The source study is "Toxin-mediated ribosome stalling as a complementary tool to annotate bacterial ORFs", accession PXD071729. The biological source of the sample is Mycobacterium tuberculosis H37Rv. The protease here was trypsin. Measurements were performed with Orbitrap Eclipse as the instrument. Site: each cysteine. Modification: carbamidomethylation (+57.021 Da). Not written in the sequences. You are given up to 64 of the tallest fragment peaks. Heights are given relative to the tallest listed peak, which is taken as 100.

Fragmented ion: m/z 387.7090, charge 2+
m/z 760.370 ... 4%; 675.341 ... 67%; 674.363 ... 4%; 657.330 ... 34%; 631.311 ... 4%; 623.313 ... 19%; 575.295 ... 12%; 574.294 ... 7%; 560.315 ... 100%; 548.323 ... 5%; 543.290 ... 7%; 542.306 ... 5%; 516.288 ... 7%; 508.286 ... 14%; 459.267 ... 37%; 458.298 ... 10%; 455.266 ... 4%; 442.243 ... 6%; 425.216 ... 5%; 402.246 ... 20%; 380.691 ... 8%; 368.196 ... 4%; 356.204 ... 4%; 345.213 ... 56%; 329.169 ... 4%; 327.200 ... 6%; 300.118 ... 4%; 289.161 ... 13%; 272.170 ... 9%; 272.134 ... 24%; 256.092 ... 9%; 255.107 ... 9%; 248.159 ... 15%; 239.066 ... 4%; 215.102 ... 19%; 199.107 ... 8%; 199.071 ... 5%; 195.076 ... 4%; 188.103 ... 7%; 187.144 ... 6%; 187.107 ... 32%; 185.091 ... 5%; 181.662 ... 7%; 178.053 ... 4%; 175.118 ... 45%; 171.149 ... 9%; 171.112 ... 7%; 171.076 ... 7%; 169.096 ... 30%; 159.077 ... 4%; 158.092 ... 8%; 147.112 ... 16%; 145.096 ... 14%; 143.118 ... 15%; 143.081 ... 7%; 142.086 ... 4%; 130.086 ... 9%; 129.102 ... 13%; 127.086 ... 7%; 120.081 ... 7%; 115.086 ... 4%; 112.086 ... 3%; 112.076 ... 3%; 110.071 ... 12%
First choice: VDTGLNR, probability 99%
Error: +0.4 ppm
Explained intensity: 52%
Cleavages seen: 6 of 6
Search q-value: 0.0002
Stretches of unproven order: none
Fragment ions: 175.118 [y1], 289.161 [y2], 402.246 [y3], 459.267 [y4], 560.315 [y5], 675.341 [y6], 215.102 [b2], 158.092 [y1-NH3], 272.134 [y2-NH3], 442.243 [y4-NH3], 542.306 [y5-H2O], 543.290 [y5-NH3], 657.330 [y6-H2O], 329.169 [y6-H2O++], 187.107 [a2], 143.118 [internal-GL-CO], 159.077 [internal-TG], 171.112 [internal-GL], 112.086 [Imm-R-NH3]